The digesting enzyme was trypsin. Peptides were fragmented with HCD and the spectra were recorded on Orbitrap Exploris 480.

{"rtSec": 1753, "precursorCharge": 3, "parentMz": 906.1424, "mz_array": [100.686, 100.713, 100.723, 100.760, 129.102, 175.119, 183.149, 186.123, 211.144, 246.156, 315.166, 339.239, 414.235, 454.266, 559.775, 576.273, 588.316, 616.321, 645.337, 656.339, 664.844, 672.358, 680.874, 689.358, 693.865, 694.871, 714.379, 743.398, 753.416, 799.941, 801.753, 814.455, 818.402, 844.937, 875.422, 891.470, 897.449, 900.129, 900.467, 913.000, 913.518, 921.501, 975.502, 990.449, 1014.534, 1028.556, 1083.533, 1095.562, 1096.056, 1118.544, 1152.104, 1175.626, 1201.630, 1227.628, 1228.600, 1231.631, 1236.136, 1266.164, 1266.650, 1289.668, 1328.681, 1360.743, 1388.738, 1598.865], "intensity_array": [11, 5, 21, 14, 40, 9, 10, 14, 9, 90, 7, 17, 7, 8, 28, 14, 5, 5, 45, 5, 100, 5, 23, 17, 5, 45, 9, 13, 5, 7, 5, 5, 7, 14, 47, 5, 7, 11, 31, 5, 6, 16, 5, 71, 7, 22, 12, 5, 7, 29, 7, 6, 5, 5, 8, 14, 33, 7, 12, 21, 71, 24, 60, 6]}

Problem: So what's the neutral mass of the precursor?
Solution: 2715.405 Da, the result of (m/z minus 1.00728) times 3.

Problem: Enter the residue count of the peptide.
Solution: 24 residues.

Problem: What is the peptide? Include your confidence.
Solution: GKEVLMRVDFNVPLKDGEITNDAR, almost certain, 99%

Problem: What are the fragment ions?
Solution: {"175.119": "y1", "183.149": "internal PL-CO", "186.123": "b2", "211.144": "internal PL", "246.156": "y2", "315.166": "b3", "339.239": "internal PLK", "414.235": "b4", "454.266": "internal PLKD", "559.775": "y10^2", "576.273": "y5", "588.316": "b10^2", "616.321": "y11^2", "645.337": "b11^2", "664.844": "y12^2", "689.358": "y6", "694.871": "b12^2", "714.379": "y13^2", "743.398": "b13^2", "799.941": "b14^2", "814.455": "b7", "818.402": "y7", "844.937": "y15^2", "875.422": "y8", "900.467": "p-NH3^3", "921.501": "b16^2", "990.449": "y9", "1014.534": "b18^2", "1028.556": "b9", "1095.562": "y19^2", "1096.056": "y19^2 M+1", "1118.544": "y10", "1152.104": "y20^2", "1175.626": "b10", "1201.630": "y21^2", "1227.628": "b22-NH3^2", "1231.631": "y11", "1236.136": "b22^2", "1289.668": "b11", "1328.681": "y12", "1360.743": "a12", "1388.738": "b12", "1598.865": "b14"}

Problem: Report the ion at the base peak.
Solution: m/z 664.844: y12^2, the last 12 residues (PLKDGEITNDAR), charge 2+.